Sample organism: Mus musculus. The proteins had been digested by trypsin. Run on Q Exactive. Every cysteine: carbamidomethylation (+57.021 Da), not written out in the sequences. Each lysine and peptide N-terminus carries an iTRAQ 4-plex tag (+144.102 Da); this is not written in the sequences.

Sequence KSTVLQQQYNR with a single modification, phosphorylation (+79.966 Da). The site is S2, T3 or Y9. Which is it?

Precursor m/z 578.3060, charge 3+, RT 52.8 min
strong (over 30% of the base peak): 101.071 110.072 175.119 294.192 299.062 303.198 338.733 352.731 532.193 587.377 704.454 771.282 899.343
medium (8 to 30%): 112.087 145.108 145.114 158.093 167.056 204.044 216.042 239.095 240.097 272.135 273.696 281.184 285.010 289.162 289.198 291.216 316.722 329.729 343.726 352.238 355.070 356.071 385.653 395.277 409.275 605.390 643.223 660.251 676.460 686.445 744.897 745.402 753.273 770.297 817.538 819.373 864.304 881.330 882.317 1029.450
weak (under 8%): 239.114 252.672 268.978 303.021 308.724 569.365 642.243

Compatible with b_3 2+ at 303.198, b_4 2+ at 352.731 and b_4 at 704.454: Y9. Not compatible: T3. Looking at b_3 2+ at 303.198, b_4 2+ at 352.731 and b_4 at 704.454, the match is with Y9, not with S2. The answer is Y9, corresponding to KSTVLQQQY[+79.9663]NR.

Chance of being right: 99%
Peaks accounted for:
101.071,immonium Q
112.087,immonium R-NH3
145.108,tag ion
158.093,y_1-NH3
175.119,y_1
216.042,immonium Y(ph)
252.672,b_2 2+
272.135,y_2-NH3
289.162,y_2
294.192,b_3-H2O 2+
303.198,b_3 2+
343.726,b_4-H2O 2+
352.731,b_4 2+
409.275,b_5 2+
532.193,y_3
587.377,b_3-H2O
605.390,b_3
642.243,y_4-H2O
643.223,y_4-NH3
660.251,y_4
676.460,a_4
686.445,b_4-H2O
704.454,b_4
771.282,y_5-NH3
817.538,b_5
899.343,y_6-NH3
1029.450,y_7